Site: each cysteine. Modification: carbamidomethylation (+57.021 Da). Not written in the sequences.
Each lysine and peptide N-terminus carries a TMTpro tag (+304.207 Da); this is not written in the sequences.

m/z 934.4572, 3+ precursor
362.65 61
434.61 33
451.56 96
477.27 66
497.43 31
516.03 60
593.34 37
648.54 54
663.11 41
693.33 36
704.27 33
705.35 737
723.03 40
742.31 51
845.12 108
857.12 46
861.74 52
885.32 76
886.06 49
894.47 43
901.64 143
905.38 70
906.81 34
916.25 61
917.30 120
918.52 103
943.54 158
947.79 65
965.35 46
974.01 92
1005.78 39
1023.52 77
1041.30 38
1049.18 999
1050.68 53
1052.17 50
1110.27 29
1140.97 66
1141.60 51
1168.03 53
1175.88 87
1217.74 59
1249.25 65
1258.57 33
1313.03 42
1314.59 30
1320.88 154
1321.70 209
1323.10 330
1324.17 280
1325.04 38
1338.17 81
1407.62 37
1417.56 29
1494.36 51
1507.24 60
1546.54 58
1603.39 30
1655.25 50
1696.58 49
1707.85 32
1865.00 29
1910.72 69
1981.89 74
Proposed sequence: GDLDPDDREEGTSSTAEEAAK
Confidence in the match: 99%
Mods: only the fixed ones
Chemical formula: C102[13C]14H187N27[15N]4O48
Backbone bonds with an ion: 6 of 20
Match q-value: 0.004
Protein match: Methionine aminopeptidase 2 (Metap2, O08663)
Location: 16-36
Protein's organism: Mus musculus
Precursor neutral mass: 2800.350 Da
Specificity: one end was not made by the enzyme
Explained peaks: y17++ 1049.18 | b4 705.35 | b6 917.30 | b20++ 1175.88 | y7 1023.52 | y16-H2O 1981.89 | y6-NH3 905.38 | b2 477.27 | y3 593.34

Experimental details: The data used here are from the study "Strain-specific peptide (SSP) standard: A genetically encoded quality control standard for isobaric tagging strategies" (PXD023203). Species: Mus musculus. Sample details: material: liver; mixed channels: liver from 8 mouse strains (129S1/SvImJ, A/J, C57BL/6J, CAST/EiJ, NOD/ShiLtJ, NZO/HlLtJ, PWK/PhJ, WSB/EiJ). Protease: trypsin. Acquisition: CID on Orbitrap Eclipse. Low-resolution MS/MS; allow 0.5 m/z on fragment masses.